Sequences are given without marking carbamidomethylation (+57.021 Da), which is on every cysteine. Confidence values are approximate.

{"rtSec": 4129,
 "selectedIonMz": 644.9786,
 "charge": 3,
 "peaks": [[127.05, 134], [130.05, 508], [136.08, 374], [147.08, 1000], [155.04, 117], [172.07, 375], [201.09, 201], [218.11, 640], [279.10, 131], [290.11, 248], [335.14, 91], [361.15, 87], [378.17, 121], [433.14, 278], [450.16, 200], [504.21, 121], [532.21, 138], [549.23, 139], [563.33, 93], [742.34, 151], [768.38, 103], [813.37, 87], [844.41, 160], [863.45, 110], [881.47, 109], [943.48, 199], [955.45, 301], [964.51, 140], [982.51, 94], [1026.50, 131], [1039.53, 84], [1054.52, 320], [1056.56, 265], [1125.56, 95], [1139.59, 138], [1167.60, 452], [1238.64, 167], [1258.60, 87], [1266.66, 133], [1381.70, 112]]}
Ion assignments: {"y1 +Q": 147.08, "y2 +A": 218.11, "b2 +GN": 172.07, "b3 +Y": 335.14, "b4 +D": 450.16, "b5 +V": 549.23, "y1-NH3": 130.05, "y2-NH3": 201.09, "b2-NH3": 155.04, "b4-NH3": 433.14, "b5-NH3": 532.21, "YD internal": 279.10, "YDV internal": 378.17, "imm Y": 136.08}
Top candidate: GNYDVLVNVHGGGFTGQAQ [probable, 90%]
Chemical formula: C84H125N25O28
Calculated monoisotopic mass: 1931.9126 Da
Matched intensity: 51%
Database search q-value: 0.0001
From protein: Small ribosomal subunit protein uS9 (rpsI, P66645)
Precursor neutral mass: 1931.914 Da
Termini: one end was not made by the enzyme

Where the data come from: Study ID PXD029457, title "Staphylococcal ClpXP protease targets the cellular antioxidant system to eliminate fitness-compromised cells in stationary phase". Species: Staphylococcus aureus. Digestion: trypsin. Note that the instrument was Orbitrap Fusion Lumos.